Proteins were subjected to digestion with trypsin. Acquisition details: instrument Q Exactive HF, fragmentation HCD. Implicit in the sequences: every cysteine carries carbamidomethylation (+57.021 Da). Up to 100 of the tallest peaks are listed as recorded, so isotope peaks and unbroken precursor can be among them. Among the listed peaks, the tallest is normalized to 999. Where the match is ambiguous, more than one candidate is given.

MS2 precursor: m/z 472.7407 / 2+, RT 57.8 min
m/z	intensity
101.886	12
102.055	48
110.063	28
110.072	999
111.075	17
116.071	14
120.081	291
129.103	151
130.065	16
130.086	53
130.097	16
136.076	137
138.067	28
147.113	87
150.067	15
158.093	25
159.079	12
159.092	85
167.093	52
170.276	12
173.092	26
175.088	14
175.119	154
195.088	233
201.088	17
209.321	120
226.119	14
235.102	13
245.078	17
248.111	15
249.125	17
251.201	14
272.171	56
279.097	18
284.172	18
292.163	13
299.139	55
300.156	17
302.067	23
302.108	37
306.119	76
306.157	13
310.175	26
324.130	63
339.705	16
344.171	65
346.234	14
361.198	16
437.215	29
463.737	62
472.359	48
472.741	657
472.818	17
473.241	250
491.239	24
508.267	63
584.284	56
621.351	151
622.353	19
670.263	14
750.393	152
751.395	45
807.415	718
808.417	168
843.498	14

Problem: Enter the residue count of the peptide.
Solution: 7 residues in total.

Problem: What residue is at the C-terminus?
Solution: Arginine, written R.

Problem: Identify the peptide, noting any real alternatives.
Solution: HGEIFWR (near certain)

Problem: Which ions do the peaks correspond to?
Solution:
| m/z | ion |
|---|---|
| 102.06 | E immonium |
| 110.07 | H immonium |
| 111.08 | H immonium M+1 |
| 120.08 | F immonium |
| 158.09 | y(1)-NH3 |
| 159.09 | W immonium |
| 167.09 | a(2) |
| 175.12 | y(1) |
| 195.09 | b(2) |
| 300.16 | GEI internal |
| 306.12 | b(3)-H2O |
| 324.13 | b(3) |
| 344.17 | y(2)-NH3 |
| 361.20 | y(2) |
| 437.22 | b(4) |
| 463.74 | precursor-H2O++ |
| 472.74 | precursor++ |
| 473.24 | precursor++ M+1 |
| 491.24 | y(3)-NH3 |
| 508.27 | y(3) |
| 584.28 | b(5) |
| 621.35 | y(4) |
| 622.35 | y(4) M+1 |
| 750.39 | y(5) |
| 751.40 | y(5) M+1 |
| 807.42 | y(6) |
| 808.42 | y(6) M+1 |

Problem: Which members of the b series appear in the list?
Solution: b2, b3, b4 and b5.

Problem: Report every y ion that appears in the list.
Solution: y1, y2, y3, y4, y5 and y6.

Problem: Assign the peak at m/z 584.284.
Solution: For m/z 584.284, the assignment is b(5): the first 5 residues (HGEIF), charge 1+.

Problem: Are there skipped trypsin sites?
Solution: Zero.